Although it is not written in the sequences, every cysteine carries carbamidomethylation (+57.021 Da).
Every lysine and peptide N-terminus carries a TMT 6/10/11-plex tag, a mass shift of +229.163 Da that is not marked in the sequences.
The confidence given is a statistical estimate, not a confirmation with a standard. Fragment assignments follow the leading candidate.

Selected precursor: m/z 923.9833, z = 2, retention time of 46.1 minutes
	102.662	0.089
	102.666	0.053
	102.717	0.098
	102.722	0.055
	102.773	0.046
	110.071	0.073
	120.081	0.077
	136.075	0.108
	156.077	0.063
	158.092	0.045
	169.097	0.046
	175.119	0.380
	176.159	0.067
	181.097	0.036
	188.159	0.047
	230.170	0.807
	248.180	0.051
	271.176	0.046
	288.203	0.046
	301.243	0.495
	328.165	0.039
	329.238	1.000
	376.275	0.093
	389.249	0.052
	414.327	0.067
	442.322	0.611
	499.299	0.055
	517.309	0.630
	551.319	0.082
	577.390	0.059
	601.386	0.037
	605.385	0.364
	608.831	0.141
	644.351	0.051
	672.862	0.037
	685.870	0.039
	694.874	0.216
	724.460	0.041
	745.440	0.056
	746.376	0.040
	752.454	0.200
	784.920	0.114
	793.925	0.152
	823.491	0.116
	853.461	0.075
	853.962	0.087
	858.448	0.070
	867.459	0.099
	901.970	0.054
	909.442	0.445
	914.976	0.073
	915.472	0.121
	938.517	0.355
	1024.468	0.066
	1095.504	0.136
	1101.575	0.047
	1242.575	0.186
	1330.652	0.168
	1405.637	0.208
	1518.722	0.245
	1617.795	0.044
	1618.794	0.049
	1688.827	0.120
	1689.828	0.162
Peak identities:
y(1)	175.119
y(2)	288.203
y(3)	389.249
y(4)	517.309
y(6)	746.376
y(7)	909.442
y(8)	1024.468
y(9)	1095.504
y(10)	1242.575
y(11)	1405.637
y(12)	1518.722
b(1)	329.238
b(2)	442.322
b(3)	605.385
b(4)	752.454
b(5)	823.491
b(6)	938.517
b(7)	1101.575
b(9)	1330.652
y(1)-17	158.092
y(2)-17	271.176
y(4)-18	499.299
a(1)	301.243
a(2)	414.327
a(3)	577.390
a(4)	724.460
p-18^2	914.976
p-17^2	915.472
F immonium	120.081
Y immonium	136.075
whole tag	230.170
Leading candidate: VLYFADYNDQTLR (99%)
Theoretical neutral mass: 1845.9464 Da; Precursor error: +3.1 ppm; Explained intensity: 74%; Neutral mass: 1845.952 Da; Order taken from the database: N8-D9

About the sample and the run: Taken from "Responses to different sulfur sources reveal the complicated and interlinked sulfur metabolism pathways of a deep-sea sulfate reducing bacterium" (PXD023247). The sample comes from Oceanidesulfovibrio marinus. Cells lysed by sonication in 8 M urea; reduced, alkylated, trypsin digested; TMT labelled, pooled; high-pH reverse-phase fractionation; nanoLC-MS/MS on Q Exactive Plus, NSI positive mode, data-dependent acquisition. Conditions of this sample: run type: fraction series; strain: CS1; material: cells. Protein digestion was performed with trypsin. Mass spectrometer: Q Exactive Plus. Fragmentation method: HCD.